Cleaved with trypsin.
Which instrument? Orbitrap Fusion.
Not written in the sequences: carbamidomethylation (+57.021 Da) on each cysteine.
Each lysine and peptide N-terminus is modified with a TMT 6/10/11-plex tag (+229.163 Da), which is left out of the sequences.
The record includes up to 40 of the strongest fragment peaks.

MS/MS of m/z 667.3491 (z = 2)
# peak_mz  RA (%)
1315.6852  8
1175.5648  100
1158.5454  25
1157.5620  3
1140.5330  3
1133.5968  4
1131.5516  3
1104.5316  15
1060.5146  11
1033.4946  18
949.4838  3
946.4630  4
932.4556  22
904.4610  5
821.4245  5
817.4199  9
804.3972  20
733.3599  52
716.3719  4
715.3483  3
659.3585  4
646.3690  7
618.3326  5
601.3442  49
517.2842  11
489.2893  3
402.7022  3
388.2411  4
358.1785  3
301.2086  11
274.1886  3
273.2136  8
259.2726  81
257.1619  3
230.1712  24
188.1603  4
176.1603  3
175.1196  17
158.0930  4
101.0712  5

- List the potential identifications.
  ASETDAQQVR (99%)

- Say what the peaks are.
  {"imm Q": 101.0712, "y1-NH3": 158.0930, "y1": 175.1196, "cleaved tag": 230.1712, "y2-NH3": 257.1619, "a1": 273.2136, "y2": 274.1886, "b1": 301.2086, "b2": 388.2411, "a3": 489.2893, "b3": 517.2842, "y5": 601.3442, "b4": 618.3326, "b5-H2O": 715.3483, "y6": 716.3719, "b5": 733.3599, "b6": 804.3972, "y7": 817.4199, "a7": 904.4610, "b7": 932.4556, "y8": 946.4630, "y9": 1033.4946, "b8": 1060.5146}

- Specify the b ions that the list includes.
  b1, b2, b3, b4, b5, b6, b7 and b8.

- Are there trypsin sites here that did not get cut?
  Zero.